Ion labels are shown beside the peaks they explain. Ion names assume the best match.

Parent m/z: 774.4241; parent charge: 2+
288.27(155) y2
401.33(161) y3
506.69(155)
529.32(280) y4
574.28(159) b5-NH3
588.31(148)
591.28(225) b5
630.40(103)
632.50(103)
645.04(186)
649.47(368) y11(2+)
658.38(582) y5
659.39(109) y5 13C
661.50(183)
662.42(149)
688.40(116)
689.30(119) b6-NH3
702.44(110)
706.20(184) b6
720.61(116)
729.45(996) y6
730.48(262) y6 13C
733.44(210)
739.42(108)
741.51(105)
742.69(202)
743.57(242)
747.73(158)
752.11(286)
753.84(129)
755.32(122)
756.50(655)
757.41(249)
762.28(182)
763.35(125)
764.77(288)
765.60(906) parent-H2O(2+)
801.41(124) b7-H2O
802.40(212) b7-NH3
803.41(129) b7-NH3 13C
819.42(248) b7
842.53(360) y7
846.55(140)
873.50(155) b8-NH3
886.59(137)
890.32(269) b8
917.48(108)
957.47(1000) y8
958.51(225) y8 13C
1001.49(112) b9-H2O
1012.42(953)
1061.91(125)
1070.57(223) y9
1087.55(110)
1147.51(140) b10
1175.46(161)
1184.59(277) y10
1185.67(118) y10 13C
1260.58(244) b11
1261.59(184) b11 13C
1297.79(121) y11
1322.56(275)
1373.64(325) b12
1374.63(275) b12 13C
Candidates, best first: {"SYLNLDIAEQLIR": "very strong"}
Theoretical neutral mass: 1546.8355 Da | Precursor error: -1.2 ppm | Matched intensity: 59% | Cleavages seen: 11 of 12 | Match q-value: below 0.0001

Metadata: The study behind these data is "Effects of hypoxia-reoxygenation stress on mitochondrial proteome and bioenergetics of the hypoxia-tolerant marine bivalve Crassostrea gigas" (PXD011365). The sample was obtained from Magallana gigas. Digestion of the proteins employed trypsin. Fragment m/z values are accurate only to about 0.5.